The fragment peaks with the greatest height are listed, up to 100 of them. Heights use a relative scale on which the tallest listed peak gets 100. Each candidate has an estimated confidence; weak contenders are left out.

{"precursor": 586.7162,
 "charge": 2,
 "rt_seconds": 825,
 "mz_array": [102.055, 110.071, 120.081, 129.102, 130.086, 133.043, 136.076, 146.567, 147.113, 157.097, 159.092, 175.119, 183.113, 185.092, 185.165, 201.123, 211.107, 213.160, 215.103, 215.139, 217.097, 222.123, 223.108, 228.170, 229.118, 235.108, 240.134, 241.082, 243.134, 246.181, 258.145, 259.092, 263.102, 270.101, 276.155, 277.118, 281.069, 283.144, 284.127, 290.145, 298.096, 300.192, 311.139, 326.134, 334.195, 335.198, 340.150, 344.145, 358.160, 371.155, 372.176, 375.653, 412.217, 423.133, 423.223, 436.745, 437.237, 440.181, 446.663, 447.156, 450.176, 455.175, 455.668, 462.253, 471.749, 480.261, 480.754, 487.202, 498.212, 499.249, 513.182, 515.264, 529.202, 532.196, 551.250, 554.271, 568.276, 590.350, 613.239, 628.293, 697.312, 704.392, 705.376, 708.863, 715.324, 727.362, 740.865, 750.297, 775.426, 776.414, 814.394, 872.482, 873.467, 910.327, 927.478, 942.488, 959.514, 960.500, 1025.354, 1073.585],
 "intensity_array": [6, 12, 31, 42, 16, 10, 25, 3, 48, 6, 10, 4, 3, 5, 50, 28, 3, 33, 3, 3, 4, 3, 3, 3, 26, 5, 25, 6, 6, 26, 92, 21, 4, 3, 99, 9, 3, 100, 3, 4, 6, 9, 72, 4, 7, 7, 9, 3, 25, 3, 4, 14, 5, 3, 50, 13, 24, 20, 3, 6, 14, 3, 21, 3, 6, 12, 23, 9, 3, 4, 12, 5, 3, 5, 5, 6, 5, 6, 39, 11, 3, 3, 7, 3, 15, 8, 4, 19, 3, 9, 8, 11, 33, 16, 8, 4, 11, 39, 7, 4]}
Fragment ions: 110.071 [H immonium], 120.081 [F immonium], 133.043 [C(cam) immonium], 136.076 [Y immonium], 235.108 [a2], 263.102 [b2], 290.145 [y2], 375.653 [y5 2+], 423.133 [b3], 446.663 [y6-H2O 2+], 447.156 [y6-NH3 2+], 450.176 [y3], 455.668 [y6 2+], 513.182 [y7 2+], 613.239 [y4], 750.297 [y5], 910.327 [y6], 1025.354 [y7]
Best hit: FDC(+57.02)HYC(+57.02)RD - fairly confident
Modified residues: carbamidomethylation on C3 and carbamidomethylation on C6
Formula: C48H65N15O16S2
Monoisotopic mass: 1171.4175 Da
Mass error: +0.3 ppm
Bonds covered: 6 of 7
Neutral mass: 1171.418 Da
Specificity: one end was not made by the enzyme
Order not fixed by the main ion series: R7-D8

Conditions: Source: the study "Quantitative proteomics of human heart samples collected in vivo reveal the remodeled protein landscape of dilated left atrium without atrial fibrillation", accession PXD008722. The material is from Homo sapiens. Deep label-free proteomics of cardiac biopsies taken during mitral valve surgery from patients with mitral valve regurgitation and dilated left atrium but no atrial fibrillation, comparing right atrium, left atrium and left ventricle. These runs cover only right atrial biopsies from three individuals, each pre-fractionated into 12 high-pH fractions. Sample conditions: material: right atrium biopsy; clinical group: mitral valve regurgitation; fraction: 4. Digestion of the proteins employed trypsin. Instrument used: Q Exactive. Fragmentation used: HCD.